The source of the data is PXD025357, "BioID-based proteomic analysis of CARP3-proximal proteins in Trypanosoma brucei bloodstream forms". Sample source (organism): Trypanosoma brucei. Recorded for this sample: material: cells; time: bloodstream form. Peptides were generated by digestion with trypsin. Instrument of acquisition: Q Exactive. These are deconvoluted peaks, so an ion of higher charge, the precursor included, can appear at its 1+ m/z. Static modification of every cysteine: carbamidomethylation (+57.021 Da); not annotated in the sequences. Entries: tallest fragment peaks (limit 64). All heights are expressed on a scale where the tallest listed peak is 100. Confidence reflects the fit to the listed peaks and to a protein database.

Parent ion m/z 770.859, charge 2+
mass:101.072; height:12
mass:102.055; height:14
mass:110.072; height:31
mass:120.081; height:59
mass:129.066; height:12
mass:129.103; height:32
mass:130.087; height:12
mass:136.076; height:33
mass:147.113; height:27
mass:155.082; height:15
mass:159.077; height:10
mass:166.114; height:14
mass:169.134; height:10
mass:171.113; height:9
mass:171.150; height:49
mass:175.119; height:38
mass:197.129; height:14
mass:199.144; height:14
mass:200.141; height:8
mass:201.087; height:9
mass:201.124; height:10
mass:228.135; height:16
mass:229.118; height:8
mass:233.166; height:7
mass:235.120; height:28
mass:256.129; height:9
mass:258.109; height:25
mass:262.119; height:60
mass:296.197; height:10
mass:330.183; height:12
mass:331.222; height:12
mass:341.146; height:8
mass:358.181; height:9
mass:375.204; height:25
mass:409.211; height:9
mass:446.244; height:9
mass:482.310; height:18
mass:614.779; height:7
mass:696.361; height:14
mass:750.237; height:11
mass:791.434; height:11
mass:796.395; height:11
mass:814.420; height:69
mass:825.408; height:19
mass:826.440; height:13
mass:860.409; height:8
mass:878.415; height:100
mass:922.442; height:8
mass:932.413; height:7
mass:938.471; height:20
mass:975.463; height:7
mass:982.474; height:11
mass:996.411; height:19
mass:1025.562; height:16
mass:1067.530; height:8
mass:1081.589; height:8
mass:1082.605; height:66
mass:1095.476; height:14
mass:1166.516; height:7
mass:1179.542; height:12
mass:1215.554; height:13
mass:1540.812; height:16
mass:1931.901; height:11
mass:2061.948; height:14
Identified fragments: 147.113 y1+, 996.411 y9+, 1095.476 y10+, 1166.516 y11+, 262.119 b2+, 375.204 b3+, 446.244 b4+, 129.103 y1-H2O+, 130.087 y1-NH3+, 200.141 y2-H2O+, 201.124 y2-NH3+, 932.413 y9-CH4SO+, 358.181 b3-NH3+, 102.055 immonium E, 120.081 immonium F
Call: FNLAVECGAM(+15.99)DVAK (highly likely, 90%)
Intensity explained: 26%
Species: Trypanosoma brucei
Measured neutral mass: 1539.703 Da
Order not shown by the fragments: F1-N2, E6-A13